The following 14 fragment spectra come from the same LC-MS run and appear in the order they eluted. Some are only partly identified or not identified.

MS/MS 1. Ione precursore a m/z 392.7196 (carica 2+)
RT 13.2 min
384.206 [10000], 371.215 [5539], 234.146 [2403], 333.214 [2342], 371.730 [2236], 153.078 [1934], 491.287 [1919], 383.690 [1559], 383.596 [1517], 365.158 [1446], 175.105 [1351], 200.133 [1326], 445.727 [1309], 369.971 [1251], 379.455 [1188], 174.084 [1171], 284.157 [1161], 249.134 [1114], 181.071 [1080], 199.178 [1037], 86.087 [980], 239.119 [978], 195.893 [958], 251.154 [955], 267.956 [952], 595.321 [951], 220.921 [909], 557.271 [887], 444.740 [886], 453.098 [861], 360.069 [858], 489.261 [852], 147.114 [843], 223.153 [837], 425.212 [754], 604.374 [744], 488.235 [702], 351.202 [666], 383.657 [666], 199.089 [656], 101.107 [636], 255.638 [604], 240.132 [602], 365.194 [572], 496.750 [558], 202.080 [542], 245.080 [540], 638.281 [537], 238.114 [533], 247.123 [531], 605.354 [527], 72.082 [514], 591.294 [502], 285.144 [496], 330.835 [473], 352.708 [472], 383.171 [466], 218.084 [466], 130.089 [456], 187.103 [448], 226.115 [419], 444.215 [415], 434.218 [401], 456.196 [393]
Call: no confident match

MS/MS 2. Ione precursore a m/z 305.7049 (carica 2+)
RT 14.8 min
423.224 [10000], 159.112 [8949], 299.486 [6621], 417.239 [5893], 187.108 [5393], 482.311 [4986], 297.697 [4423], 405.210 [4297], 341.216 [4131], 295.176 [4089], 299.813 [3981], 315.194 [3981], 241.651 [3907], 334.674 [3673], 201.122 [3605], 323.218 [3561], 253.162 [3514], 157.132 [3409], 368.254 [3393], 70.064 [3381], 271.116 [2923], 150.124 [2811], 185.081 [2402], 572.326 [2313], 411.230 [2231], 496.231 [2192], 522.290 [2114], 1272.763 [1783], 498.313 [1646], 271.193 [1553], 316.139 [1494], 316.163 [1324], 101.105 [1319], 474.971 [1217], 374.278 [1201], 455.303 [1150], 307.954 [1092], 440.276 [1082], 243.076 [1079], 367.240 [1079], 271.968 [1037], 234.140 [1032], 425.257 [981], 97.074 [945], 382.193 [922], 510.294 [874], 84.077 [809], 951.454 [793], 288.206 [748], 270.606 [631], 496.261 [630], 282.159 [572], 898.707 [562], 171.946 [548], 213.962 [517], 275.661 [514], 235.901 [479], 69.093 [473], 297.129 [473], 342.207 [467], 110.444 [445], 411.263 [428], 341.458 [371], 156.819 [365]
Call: unknown

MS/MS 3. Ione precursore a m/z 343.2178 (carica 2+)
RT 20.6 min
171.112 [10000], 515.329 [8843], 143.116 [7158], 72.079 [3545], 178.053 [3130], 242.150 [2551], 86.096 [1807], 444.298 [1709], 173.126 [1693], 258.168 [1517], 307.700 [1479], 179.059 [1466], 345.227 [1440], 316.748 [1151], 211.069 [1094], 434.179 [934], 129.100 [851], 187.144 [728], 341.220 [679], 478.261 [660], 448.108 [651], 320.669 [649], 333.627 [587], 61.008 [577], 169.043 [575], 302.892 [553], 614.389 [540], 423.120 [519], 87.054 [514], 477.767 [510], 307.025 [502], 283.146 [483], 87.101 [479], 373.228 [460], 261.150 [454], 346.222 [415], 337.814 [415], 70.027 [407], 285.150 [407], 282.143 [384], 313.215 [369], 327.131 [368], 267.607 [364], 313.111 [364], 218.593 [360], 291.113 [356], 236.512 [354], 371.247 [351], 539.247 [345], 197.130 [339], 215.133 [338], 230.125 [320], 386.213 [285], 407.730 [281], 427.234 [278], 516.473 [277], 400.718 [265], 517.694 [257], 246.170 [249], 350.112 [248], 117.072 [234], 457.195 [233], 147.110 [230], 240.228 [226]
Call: unidentified

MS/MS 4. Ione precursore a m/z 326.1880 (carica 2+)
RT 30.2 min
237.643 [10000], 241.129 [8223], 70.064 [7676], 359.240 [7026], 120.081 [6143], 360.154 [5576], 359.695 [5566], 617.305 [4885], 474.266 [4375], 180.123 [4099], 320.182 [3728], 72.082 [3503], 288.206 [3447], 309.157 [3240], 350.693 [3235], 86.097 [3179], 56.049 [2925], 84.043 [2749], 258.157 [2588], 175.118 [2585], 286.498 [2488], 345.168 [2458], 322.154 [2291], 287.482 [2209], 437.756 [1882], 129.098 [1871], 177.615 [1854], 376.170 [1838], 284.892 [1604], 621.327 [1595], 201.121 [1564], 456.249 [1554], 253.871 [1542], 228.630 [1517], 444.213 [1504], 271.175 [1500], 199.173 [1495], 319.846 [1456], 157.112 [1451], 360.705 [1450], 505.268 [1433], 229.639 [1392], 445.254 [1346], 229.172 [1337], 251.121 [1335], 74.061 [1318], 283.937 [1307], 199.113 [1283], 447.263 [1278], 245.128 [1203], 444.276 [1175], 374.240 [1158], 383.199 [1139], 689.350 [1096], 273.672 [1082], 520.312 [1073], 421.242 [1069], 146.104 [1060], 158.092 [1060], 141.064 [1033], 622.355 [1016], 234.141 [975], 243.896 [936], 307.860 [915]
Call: no peptide assigned

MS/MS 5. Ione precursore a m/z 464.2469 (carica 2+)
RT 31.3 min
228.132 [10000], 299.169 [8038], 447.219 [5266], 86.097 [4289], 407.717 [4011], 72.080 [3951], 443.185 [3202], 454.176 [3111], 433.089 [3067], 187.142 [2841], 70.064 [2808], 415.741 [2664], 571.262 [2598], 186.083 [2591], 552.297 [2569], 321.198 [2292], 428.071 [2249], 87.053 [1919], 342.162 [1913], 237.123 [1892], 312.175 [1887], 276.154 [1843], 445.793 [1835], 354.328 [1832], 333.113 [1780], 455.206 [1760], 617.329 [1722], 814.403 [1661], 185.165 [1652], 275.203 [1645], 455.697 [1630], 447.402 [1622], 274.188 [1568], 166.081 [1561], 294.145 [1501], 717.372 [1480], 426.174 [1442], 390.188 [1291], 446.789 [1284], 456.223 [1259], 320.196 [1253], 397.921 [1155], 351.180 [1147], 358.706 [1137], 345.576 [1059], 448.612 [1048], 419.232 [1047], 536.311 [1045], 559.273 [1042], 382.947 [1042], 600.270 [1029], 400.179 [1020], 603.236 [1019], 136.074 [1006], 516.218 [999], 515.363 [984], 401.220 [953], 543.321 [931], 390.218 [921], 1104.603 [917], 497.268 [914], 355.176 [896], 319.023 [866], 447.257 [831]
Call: no confident match

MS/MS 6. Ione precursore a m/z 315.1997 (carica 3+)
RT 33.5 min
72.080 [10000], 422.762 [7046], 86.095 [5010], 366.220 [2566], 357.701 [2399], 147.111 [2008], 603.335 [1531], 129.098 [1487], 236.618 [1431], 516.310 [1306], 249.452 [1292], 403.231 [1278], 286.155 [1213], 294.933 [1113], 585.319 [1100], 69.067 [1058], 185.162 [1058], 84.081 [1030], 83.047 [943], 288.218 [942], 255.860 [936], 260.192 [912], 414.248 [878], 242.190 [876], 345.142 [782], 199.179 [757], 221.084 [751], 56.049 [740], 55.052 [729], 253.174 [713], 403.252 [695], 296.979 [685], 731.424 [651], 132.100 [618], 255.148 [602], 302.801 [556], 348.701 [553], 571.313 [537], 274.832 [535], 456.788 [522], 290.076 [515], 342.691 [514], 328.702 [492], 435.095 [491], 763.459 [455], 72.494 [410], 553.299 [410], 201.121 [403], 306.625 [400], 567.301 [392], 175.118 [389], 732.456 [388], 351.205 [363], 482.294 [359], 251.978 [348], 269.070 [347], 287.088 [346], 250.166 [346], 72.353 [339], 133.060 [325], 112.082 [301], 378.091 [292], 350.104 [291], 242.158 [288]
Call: VLKDDLLK
Estimated confidence: 85%
Annotated peaks:
* 147.111 = y1 +K
* 260.192 = y2 +L
* 603.335 = y5 +DDL
* 731.424 = y6 +K
* 366.220 = y6++
* 422.762 = y7++ +L
* 571.313 = b5
* 286.155 = b5++
* 585.319 = y5-H2O
* 357.701 = y6-NH3++
* 414.248 = y7-NH3++
* 553.299 = b5-H2O
* 185.162 = a2
* 72.080 = immonium V
* 84.081 = immonium K-NH3
* 86.095 = immonium L/I

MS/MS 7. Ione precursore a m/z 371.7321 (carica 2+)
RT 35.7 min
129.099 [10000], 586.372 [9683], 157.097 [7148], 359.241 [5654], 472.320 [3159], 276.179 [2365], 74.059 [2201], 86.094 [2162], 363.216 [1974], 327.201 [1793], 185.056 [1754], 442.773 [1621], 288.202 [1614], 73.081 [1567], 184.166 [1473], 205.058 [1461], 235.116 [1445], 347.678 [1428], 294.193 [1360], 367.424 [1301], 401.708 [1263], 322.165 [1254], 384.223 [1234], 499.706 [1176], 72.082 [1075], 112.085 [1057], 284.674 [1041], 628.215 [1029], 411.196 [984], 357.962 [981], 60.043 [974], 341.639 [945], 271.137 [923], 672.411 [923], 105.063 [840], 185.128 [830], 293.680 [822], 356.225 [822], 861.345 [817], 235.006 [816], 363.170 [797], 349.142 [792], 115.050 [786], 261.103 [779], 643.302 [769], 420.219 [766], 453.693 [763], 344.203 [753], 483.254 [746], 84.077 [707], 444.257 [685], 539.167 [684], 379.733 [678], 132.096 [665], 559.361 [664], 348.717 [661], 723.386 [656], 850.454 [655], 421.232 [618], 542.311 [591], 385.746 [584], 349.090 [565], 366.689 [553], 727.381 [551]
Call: GVNLAIR
Estimated confidence: 30%
Annotated peaks:
* 288.202 = y2 +IR
* 359.241 = y3 +A
* 472.320 = y4 +L
* 586.372 = y5 +N
* 157.097 = b2 +GV
* 271.137 = b3 +N
* 384.223 = b4 +L
* 363.216 = parent-NH3++
* 327.201 = internal VNL
* 72.082 = immonium V
* 86.094 = immonium L/I
* 112.085 = immonium R-NH3

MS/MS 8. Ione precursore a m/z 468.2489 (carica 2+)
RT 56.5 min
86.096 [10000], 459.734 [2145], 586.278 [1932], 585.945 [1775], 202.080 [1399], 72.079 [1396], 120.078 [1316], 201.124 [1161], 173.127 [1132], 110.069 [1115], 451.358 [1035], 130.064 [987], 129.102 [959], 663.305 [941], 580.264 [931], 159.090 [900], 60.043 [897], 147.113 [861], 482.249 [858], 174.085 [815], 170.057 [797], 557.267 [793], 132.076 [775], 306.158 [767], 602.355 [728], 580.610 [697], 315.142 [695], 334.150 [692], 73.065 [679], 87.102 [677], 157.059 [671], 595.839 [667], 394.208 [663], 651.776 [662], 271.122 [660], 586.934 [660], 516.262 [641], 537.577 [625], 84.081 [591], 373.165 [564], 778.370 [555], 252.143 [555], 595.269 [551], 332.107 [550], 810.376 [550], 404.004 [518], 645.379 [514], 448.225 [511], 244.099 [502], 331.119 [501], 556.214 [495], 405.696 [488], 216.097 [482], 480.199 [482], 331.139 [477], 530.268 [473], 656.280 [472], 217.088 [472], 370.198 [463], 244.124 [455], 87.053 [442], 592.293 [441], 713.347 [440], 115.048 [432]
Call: not identified

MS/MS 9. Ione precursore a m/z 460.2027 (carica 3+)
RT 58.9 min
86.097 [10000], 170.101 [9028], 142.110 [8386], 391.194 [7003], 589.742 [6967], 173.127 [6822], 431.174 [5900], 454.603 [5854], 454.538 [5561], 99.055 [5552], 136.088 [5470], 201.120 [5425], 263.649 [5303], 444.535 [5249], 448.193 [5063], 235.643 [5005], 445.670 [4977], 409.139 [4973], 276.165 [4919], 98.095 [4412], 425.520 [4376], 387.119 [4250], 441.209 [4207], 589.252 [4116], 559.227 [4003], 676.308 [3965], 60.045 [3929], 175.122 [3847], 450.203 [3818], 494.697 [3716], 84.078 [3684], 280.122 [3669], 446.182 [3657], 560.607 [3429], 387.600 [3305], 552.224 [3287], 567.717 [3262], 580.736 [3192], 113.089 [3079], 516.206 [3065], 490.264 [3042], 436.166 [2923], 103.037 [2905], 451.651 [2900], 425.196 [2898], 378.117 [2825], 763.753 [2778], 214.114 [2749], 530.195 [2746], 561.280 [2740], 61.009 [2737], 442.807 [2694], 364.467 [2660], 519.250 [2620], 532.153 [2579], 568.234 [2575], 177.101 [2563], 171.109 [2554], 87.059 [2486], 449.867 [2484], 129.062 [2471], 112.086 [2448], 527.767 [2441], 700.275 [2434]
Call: no reliable match

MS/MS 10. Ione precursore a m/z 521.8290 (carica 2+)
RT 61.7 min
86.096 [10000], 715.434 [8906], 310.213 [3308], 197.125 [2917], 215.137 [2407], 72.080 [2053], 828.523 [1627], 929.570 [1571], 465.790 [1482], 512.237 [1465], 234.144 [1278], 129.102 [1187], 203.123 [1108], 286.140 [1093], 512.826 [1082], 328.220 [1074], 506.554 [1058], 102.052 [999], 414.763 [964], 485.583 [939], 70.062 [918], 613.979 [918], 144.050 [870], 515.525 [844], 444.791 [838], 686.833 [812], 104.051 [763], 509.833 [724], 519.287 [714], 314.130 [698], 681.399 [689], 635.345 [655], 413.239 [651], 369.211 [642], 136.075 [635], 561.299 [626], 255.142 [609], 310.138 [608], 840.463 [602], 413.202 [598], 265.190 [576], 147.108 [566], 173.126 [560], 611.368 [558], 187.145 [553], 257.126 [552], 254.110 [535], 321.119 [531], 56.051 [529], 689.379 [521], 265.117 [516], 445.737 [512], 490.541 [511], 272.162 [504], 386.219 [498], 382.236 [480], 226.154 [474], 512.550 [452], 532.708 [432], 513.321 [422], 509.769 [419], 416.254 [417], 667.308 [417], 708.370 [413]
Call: ITIPSALISK
Estimated confidence: 55%
Annotated peaks:
* 234.144 = y2 +SK
* 715.434 = y7
* 828.523 = y8 +I
* 414.763 = y8++
* 929.570 = y9 +T
* 215.137 = b2 +IT
* 328.220 = b3 +I
* 129.102 = y1-H2O
* 197.125 = b2-H2O
* 310.213 = b3-H2O
* 187.145 = a2
* 512.826 = parent-H2O++
* 513.321 = parent-NH3++
* 272.162 = internal SAL
* 369.211 = internal IPSA
* 70.062 = immonium P
* 86.096 = immonium L/I

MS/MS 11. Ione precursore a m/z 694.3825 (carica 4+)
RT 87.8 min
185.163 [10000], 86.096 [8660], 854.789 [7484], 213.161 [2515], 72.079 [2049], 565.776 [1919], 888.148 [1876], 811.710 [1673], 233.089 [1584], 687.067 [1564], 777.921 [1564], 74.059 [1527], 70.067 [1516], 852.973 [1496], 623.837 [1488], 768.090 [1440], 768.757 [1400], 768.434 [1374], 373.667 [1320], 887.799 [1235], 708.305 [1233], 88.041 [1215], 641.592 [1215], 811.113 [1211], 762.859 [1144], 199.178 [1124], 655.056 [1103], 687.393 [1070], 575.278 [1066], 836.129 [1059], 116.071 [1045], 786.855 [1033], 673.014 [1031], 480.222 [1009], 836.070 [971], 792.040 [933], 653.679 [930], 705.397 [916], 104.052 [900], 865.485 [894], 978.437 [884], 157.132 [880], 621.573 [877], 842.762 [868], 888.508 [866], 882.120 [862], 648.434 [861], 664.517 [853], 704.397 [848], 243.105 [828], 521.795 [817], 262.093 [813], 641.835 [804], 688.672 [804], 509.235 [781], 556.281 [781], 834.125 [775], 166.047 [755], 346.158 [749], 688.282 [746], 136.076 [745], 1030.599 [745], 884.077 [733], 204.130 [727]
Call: unidentified

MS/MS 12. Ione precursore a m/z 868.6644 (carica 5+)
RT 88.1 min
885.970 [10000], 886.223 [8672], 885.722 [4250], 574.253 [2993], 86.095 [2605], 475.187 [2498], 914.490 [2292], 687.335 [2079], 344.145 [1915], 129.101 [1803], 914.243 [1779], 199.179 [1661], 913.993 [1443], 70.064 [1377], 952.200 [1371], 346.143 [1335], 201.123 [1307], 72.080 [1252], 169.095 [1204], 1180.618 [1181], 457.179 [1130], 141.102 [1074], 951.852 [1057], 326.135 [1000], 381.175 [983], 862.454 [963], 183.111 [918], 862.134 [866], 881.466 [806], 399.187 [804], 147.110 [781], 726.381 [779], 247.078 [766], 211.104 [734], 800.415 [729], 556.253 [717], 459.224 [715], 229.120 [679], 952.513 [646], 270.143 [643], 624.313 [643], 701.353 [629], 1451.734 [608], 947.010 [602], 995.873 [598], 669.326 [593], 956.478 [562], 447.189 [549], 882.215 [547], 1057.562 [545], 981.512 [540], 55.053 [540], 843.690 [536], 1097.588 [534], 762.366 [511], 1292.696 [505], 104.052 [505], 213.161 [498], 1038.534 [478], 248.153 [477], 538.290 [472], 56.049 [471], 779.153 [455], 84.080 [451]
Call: no reliable match

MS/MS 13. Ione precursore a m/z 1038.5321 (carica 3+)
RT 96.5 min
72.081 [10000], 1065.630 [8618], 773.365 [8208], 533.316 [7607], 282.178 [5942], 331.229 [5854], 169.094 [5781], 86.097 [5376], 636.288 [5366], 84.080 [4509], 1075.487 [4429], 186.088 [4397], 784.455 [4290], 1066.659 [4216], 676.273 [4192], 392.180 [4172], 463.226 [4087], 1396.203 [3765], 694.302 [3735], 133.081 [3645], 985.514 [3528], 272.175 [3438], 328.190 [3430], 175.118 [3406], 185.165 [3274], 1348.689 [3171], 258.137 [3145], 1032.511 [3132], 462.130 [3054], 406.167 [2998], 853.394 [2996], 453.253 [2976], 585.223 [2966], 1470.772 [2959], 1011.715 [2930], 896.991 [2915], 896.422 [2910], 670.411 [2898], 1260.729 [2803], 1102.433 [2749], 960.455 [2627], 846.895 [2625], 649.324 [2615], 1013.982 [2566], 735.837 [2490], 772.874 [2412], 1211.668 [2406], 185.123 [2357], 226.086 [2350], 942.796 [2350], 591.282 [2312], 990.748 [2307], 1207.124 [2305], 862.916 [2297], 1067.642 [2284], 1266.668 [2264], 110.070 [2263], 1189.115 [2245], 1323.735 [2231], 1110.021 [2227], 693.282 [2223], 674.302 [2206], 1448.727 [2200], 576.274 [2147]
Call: no reliable match

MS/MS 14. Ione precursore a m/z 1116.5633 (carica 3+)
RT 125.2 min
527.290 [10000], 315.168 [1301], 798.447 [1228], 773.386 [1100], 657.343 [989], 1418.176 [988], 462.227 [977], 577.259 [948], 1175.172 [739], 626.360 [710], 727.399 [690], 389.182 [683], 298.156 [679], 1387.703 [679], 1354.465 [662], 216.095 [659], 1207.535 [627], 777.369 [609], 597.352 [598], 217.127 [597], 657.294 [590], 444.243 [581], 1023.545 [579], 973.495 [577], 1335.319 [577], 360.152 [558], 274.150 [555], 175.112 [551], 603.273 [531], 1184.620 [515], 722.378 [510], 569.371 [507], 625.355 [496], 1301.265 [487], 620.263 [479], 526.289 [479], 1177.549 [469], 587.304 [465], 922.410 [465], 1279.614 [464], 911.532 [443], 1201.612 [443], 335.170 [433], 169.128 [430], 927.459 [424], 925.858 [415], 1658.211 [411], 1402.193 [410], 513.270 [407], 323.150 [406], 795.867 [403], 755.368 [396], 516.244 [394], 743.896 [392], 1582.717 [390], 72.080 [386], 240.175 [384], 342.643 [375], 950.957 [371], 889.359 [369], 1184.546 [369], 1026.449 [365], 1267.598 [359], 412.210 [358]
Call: unassigned

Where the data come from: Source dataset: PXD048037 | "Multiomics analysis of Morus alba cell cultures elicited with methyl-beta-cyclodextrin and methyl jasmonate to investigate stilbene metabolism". Sampled organism(s): Morus alba. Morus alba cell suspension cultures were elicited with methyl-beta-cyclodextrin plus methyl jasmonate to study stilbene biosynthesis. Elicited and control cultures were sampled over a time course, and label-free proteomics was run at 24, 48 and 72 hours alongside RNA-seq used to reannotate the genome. Sample conditions: material: suspension culture cells; extract: total protein, phenol extraction, tryptic digest; time: 72 h. Digestion was done with trypsin. The measurements used 6550 iFunnel Q-TOF LC/MS as the mass spectrometer and CID for fragmentation.